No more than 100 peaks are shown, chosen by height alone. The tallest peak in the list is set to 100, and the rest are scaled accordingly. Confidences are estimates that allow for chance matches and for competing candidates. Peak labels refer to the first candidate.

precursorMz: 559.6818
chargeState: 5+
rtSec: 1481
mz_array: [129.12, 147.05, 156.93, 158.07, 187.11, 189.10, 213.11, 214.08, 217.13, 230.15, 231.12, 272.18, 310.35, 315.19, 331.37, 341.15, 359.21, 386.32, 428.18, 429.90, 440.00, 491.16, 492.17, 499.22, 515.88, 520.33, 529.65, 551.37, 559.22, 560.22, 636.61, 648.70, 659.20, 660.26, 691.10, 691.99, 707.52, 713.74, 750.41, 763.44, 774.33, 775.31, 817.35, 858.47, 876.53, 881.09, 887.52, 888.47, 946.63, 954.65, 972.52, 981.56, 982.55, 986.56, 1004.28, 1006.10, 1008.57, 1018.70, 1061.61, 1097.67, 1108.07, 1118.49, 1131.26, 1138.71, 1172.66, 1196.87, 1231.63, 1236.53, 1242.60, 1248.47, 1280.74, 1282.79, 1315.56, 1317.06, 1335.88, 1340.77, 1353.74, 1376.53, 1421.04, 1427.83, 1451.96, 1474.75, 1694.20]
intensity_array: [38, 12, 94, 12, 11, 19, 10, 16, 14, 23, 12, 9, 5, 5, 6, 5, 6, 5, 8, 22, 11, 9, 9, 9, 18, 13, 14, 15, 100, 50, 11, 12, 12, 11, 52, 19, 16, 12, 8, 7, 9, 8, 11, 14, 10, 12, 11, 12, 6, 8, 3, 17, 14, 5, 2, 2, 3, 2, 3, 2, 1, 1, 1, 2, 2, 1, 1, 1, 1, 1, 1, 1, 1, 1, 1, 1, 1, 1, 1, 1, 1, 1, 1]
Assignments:
129.12 y1-H2O
147.05 y1
156.93 b3(2+)
214.08 b2
217.13 y4(2+)
315.19 y3-NH3
429.90 y8(2+)
440.00 y12(3+)
520.33 y14(3+)
659.20 y12(2+)
713.74 y19(3+) or y13-H2O(2+)
858.47 y8
881.09 y16(2+)
887.52 b8
954.65 y17(2+)
986.56 y9
1008.57 b18-H2O(2+)
1097.67 y10-NH3
1236.53 b11
Matches: {"VNVNTEETFSDNKDSKKPSLQTNAK": "99%"}
Modified residues: none
Calculated mass: 2793.3781 Da
Mass error: -2.0 ppm
Share of listed intensity explained: 33%
Cleavages seen: 10 of 24
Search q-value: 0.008
Observed mass: 2793.373 Da

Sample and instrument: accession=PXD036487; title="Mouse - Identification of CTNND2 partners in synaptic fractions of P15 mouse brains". The material is from Mus musculus. Brain subcellular fractionation gave CHAPS-solubilised synaptic membranes; co-IP used anti-CTNND2 or IgG cross-linked to protein G magnetic beads; on-bead trypsin/LysC digestion; C18 StageTip desalting; LC-MS/MS on an Orbitrap Fusion. Sample conditions: strain: Swiss; material: brain synaptic membrane fraction; time: postnatal day 15. The digestion used trypsin. The instrument in this experiment was Orbitrap Fusion; ions were fragmented by HCD. Fragment m/z values are accurate only to about 0.5.